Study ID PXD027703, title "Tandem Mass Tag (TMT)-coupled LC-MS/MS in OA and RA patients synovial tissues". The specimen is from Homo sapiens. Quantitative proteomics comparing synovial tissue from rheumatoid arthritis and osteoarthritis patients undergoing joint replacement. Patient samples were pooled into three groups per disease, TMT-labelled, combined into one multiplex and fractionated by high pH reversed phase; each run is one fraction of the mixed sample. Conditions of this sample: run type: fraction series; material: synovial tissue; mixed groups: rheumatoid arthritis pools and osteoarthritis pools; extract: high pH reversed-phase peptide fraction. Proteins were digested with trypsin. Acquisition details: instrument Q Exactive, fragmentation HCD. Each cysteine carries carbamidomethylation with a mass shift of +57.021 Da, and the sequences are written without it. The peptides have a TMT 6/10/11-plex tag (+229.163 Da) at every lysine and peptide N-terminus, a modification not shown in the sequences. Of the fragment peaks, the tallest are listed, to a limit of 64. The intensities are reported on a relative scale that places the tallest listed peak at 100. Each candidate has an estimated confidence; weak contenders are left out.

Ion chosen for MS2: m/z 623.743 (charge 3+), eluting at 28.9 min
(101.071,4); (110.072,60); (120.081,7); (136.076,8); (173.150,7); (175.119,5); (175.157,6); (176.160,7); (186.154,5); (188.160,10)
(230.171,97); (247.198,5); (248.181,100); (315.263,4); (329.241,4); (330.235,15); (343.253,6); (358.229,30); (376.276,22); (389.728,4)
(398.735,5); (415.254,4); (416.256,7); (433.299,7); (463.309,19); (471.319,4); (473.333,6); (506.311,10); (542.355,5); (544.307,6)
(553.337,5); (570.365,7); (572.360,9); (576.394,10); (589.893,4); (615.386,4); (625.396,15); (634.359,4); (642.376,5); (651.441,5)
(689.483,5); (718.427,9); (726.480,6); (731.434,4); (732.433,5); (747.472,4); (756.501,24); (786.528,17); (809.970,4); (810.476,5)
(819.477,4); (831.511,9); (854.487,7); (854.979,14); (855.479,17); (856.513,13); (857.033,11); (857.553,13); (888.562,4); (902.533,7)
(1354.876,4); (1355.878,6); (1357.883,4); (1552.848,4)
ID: QPIGTKPLISK
Match probability: 0.99
Also possible: n/a
Modifications: only the fixed ones | Share of listed intensity explained: 36% | Bonds covered: 8 of 10 | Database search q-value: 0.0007 | Protein match: Four and a half LIM domains protein 5 (FHL5, Q5TD97) | Position in protein: 135-145 | Precursor neutral mass: 1868.207 Da | Stretches of unproven order: P2-I3, T5-K6
Fragment matches: 230.171 tag ion | 358.229 b1 | 756.501 y10^2 | 376.276 y1 | 463.309 y2 | 786.528 y5 | 330.235 a1 | 625.396 b4 | 576.394 y3 | 689.483 y4 | 651.441 y8^2 | 542.355 b6^2 | 101.071 Q immonium | 747.472 b10^2